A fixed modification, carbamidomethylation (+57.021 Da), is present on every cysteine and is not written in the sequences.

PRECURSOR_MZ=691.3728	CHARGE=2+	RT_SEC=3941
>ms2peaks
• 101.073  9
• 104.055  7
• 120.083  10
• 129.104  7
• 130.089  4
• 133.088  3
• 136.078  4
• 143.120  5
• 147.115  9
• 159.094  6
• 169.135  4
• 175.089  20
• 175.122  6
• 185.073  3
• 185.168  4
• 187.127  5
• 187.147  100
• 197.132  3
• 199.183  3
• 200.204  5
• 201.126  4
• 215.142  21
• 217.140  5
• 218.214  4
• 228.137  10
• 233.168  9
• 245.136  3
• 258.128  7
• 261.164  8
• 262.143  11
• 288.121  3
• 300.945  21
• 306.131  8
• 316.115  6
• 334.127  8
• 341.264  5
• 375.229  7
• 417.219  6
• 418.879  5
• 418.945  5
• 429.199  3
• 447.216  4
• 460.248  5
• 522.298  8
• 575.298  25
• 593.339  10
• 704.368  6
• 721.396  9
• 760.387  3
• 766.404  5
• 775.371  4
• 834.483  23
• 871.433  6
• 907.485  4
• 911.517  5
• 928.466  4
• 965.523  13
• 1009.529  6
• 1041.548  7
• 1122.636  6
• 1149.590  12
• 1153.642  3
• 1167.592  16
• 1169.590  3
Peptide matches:
  TIW(ox)MLQAFLDK, highly likely
  TIWM(ox)LQAFLDK, less likely
The peaks do not settle the modification site.
Mods: oxidation on W3
Elemental formula: C65H100N14O17S
Calculated monoisotopic mass: 1380.7112 Da
Labelled peaks, taking the likeliest candidate:
187.147	a2
575.298	y9-H2O 2+
834.483	y7
215.142	b2
1167.592	y9
965.523	y8
1149.590	y9-H2O
262.143	y2
120.083	Imm-F
593.339	y5
721.396	y6
101.073	Imm-Q
147.115	y1
233.168	internal FL-CO
306.131	internal W(ox)M-CO
522.298	y4
334.127	internal W(ox)M
261.164	internal FL
129.104	y1-H2O
104.055	Imm-M
375.229	y3
417.219	b3
159.094	Imm-W
704.368	y6-NH3
217.140	internal ML-CO
130.089	y1-NH3
197.132	b2-H2O
245.136	internal ML

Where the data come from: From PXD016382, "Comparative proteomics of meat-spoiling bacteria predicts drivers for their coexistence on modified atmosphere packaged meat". The sample: material: bacterial cells; medium: meat simulation medium; time: exponential growth phase. Protein digestion was performed with trypsin. Mass spectrometer Q Exactive HF-X, fragmentation HCD.